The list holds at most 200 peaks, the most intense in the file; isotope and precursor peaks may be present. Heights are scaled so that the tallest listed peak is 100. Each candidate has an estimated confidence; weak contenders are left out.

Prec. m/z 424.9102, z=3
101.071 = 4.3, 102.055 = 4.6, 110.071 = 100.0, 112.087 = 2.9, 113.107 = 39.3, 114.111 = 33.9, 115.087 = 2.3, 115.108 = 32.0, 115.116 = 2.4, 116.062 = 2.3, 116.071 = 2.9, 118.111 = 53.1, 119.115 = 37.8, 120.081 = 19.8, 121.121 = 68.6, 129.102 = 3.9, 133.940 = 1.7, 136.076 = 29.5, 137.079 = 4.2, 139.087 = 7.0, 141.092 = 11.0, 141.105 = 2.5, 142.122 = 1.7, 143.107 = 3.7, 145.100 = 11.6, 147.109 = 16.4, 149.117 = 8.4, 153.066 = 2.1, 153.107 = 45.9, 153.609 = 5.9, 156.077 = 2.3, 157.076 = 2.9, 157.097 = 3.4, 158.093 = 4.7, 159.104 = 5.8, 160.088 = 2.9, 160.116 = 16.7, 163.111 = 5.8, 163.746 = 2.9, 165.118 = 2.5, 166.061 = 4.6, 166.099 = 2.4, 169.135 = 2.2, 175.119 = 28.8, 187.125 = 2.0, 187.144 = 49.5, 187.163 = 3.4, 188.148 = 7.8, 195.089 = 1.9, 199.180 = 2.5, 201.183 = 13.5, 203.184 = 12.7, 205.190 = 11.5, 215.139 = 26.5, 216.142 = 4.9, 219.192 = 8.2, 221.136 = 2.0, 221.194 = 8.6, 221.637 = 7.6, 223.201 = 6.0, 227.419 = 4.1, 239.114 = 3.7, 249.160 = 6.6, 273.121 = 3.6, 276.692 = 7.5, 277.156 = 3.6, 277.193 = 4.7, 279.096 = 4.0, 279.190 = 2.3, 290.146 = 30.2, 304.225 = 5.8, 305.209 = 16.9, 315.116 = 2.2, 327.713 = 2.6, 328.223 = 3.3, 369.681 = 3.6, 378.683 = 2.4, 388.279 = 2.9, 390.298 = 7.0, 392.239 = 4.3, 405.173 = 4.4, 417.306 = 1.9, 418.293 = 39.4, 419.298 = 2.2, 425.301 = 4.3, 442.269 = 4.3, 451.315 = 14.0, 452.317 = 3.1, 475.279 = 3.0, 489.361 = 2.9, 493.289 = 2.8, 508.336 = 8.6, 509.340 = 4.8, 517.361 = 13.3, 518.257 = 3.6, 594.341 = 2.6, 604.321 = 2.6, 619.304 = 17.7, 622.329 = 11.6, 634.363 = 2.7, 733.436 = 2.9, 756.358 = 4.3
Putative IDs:
  (itraq8)-LVHTLDDR, confident, 99%
Calculated monoisotopic mass: 1271.7141 Da | Explained intensity: 51% | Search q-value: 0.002 | Stretches of unproven order: none
Fragment assignments: imm H (110.071), imm R-NH3 (112.087), tag reporter (113.107), tag reporter (114.111), tag reporter (115.108), tag reporter (115.116), tag reporter (118.111), tag reporter (119.115), tag reporter (121.121), y1-NH3 (158.093), y1 (175.119), y2-NH3 (273.121), y2 (290.146), tag ion (305.209), b3++ (327.713), y6-H2O++ (369.681), y6++ (378.683), a1 (390.298), y3 (405.173), b1 (418.293), b1 isotope (419.298), a2 (489.361), b2 (517.361), y4 (518.257), y5 (619.304), y6 (756.358)

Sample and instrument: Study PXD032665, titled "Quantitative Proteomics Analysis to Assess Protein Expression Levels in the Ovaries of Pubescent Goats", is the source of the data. Sample source (organism): Capra hircus. Protein digestion was performed with trypsin. Source instrument: Q Exactive HF.